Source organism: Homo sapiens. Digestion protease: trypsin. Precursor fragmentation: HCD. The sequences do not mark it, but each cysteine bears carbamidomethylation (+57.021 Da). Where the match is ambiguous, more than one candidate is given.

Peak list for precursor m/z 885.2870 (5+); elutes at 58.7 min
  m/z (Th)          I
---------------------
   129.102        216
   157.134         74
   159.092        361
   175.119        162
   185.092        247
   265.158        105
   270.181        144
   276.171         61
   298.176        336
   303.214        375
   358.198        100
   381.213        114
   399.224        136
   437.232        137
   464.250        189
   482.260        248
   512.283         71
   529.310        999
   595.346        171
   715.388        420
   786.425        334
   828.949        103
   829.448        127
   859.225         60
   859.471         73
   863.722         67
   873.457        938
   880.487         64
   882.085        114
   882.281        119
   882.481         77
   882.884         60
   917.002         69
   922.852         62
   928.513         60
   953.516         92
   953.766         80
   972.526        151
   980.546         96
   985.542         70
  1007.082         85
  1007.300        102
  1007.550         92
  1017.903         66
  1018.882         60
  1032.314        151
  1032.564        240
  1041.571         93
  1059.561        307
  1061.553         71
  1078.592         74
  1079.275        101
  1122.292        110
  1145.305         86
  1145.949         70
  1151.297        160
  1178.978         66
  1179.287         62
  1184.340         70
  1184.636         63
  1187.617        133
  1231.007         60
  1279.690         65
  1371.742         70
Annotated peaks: imm. W at 159.092, y1 at 175.119, b2 at 185.092, y4++ at 265.158, a3 at 270.181, FK internal at 276.171, b3 at 298.176, y2 at 303.214, y5++ at 358.198, b4-H2O at 381.213, b4 at 399.224, y7++ at 437.232, b5-H2O at 482.260, y4-NH3 at 512.283, y4 at 529.310, b6-H2O at 595.346, y5 at 715.388, y6 at 786.425, y14++ at 828.949, y14++ isotope at 829.448, y7 at 873.457, b23+++ at 922.852, y16++ at 928.513, y8 at 972.526, b25+++ at 1017.903, b26+++ at 1041.571, y9 at 1059.561, b27+++ at 1079.275, y10 at 1187.617, b11 at 1279.690, y12 at 1371.742
Possible identities:
#1 (ac)-AALTTLFKYIDENQDRYIKKLAKWVAIQSVSAWPEKR: 0.99
PTMs: acetylation on the N-terminus; Error: +2.0 ppm; Matched intensity: 68%; Bond coverage: 17 of 36; Protein's organism: Homo sapiens; Neutral mass: 4421.399 Da; Order taken from the database: A1-A2, T5-D11, E12-L21, A22-K23, W24-V25, P34-E35